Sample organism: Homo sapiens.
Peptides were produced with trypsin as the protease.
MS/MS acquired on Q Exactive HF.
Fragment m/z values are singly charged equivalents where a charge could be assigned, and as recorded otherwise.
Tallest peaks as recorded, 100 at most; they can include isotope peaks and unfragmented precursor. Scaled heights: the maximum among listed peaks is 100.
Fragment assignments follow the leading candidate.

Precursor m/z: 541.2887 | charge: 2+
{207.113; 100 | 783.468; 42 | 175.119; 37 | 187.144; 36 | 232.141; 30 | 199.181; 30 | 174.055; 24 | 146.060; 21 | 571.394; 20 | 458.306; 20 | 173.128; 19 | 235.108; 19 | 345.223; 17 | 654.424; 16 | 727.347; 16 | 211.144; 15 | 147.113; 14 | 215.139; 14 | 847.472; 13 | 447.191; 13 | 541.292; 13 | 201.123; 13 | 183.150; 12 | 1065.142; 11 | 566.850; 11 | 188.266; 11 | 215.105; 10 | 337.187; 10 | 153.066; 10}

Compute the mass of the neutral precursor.
The neutral mass is 1080.563 Da, from (m/z − 1.00728) × 2.

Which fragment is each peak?
y1 +R: 175.12
y2 +G: 232.14
y3 +L: 345.22
y4 +I: 458.31
y5 +L: 571.39
y7 +EM[+15.9949]: 847.47
b2 +SF: 235.11
y7-CH4SO: 783.47
b4-CH4SO: 447.19
a2: 207.11
prec^2+: 541.29

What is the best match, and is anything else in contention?
SFEM[+15.9949]LILGR
Estimated probability: 99%